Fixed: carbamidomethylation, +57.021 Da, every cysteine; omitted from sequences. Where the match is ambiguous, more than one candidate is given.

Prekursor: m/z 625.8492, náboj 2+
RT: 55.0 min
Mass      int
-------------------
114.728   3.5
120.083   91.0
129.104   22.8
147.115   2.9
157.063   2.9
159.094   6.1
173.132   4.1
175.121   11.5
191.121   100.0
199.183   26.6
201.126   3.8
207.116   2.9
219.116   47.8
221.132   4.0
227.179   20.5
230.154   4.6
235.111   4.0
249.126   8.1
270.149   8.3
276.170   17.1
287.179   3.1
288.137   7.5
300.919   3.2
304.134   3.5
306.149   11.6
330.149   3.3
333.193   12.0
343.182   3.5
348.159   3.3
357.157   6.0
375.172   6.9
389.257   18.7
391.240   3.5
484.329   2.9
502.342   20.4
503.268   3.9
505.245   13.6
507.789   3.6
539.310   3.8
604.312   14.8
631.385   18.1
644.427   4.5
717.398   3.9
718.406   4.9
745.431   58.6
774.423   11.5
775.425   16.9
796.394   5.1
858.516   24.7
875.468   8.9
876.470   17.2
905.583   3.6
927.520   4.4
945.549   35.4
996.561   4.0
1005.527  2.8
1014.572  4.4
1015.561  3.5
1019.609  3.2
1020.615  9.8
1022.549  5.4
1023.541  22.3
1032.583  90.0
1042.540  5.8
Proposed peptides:
* AFSSLNELLTR: very strong, 99%
Elemental formula: C55H91N15O18; Calculated monoisotopic mass: 1249.6667 Da; Mass error: +13.7 ppm; Matched intensity: 65%; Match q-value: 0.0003; Protein: L-serine dehydratase (sdaAA, A0A1D2LXS2); Location: 2-12; Protein's organism: Brochothrix thermosphacta; Observed mass: 1249.684 Da
Assigned peaks:
- 120.08: imm. F
- 173.13: SL-CO internal
- 175.12: y1
- 191.12: a2
- 201.13: SL internal
- 207.12: FS-CO internal
- 219.12: b2
- 235.11: FS internal
- 276.17: y2
- 288.14: b3-H2O
- 306.15: b3
- 375.17: b4-H2O
- 389.26: y3
- 484.33: y4-H2O
- 502.34: y4
- 507.79: y9-H2O²⁺
- 631.39: y5
- 745.43: y6
- 858.52: y7
- 945.55: y8
- 1014.57: y9-H2O
- 1015.56: y9-NH3
- 1032.58: y9
Another precursor seems to contribute: LLFTGIVGDTGR, charge 2, m/z 624.86; its peaks: b2 227.18, y3 333.19, y5 505.25, y6 604.31, y7 717.40, y8 774.42, y9 875.47

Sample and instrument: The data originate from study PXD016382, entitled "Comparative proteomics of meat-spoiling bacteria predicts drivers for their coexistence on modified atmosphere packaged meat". Sample details: material: bacterial cells; medium: meat simulation medium; time: exponential growth phase. Enzyme used for proteolysis: trypsin. For these measurements the instrument was Q Exactive HF-X and fragmentation was done by HCD.